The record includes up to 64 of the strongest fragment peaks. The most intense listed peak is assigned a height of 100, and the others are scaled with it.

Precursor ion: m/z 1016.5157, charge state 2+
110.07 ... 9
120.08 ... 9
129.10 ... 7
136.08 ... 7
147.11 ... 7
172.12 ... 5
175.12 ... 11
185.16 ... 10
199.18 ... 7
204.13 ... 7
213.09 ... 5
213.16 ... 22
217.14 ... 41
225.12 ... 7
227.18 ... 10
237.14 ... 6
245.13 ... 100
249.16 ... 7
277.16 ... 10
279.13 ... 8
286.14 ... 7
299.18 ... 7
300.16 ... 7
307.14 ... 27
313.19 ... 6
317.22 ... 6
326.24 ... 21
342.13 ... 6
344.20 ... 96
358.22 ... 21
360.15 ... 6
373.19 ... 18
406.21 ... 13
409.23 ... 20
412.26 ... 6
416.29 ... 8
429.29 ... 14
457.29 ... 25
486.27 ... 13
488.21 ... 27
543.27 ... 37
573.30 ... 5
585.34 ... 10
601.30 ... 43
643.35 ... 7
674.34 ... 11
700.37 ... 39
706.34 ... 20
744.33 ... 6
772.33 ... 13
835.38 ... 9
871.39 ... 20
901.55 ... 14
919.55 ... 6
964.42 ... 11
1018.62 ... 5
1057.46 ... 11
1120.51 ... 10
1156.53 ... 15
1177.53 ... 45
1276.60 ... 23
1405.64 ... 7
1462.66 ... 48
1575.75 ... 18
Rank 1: MLVLLGEVGGVEEYHVC(+57.02)K
Estimated probability: 99%
Modified residues: carbamidomethylation on C17
Elemental formula: C90H146N22O27S2
Monoisotopic mass: 2031.0169 Da
Mass error: -0.0 ppm
Explained intensity: 61%
Bonds covered: 15 of 17
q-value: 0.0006
Measured neutral mass: 2031.017 Da
Order taken from the database: M1-L2, G10-V11
Peak identities: 147.11 -> y1, 307.14 -> y2, 406.21 -> y3, 543.27 -> y4, 706.34 -> y5, 835.38 -> y6, 964.42 -> y7, 1120.51 -> y9, 1177.53 -> y10, 1276.60 -> y11, 1405.64 -> y12, 1462.66 -> y13, 1575.75 -> y14, 245.13 -> b2, 344.20 -> b3, 457.29 -> b4, 129.10 -> y1-H2O, 217.14 -> a2, 429.29 -> a4, 185.16 -> int(LV-CO), 199.18 -> int(LL-CO), 213.16 -> int(LV), 227.18 -> int(LL), 237.14 -> int(HV), 286.14 -> int(GEV), 300.16 -> int(LGE), 326.24 -> int(LVL), 110.07 -> imm. H, 136.08 -> imm. Y

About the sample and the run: The study covers Spodoptera frugiperda and Trichoplusia ni. Experimental condition: strain: Sf21; material: cells; extract: tryptic peptides, high pH reversed-phase prefractionated; method: MaxQuant Andromeda peak list, HCD FTMS. Digestion of the proteins employed trypsin. Processing: isotope clusters collapsed and converted to charge 1; other peaks left as measured.